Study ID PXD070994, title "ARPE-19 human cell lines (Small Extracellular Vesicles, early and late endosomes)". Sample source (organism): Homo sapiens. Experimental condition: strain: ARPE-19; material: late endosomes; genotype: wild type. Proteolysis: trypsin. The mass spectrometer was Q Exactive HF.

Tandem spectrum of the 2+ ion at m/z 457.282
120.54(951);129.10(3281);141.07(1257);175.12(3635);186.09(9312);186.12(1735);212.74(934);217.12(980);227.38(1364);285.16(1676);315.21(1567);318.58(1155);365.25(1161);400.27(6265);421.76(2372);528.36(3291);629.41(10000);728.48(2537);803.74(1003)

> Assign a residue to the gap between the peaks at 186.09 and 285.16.
With a residue mass of 99.07, valine (V) matches the gap of 99.07.

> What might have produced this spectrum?
ANVTKPKR - 0.99

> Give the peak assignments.
175.12 → y1
186.09 → b2
285.16 → b3
315.21 → y5^2+
400.27 → y3
421.76 → y7^2+
528.36 → y4
629.41 → y5
728.48 → y6

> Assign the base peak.
The m/z 629.41 peak is y5, meaning the last 5 residues (TKPKR), charge 1+.

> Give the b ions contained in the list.
b2 and b3.

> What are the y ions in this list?
y1, y3, y4, y5, y6 and y7.